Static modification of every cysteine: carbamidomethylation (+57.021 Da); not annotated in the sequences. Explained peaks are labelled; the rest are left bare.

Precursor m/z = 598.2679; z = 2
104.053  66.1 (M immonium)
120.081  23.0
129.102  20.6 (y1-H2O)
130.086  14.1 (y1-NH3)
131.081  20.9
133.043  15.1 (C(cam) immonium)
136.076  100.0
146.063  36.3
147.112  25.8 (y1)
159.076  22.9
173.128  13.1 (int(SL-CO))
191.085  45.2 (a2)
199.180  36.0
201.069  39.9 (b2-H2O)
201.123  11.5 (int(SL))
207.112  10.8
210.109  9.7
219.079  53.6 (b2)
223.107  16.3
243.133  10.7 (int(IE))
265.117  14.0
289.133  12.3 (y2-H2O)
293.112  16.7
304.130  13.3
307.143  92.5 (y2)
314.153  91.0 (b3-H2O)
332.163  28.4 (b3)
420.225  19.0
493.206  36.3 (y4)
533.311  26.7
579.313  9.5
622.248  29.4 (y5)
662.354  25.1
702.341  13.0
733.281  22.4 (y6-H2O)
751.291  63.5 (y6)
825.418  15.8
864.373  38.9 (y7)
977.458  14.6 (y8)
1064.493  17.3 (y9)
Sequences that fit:
1. MSLIEEGECK	99%
Modifications: only the fixed ones | Calculated mass: 1194.5261 Da | Error: -4.0 ppm | Matched intensity: 64% | Protein: Alpha-1,4 glucan phosphorylase (pygma, B5DG55) | Residues: 429-438 | Species: Salmo salar | Neutral mass: 1194.521 Da | Order taken from the database: G7-E8

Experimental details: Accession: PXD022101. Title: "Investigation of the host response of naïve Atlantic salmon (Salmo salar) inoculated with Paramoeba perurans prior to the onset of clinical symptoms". The specimen is from Salmo salar. Conditions of this sample: material: blood serum. The enzyme used for digestion was trypsin. Data were collected with HCD fragmentation on Q Exactive.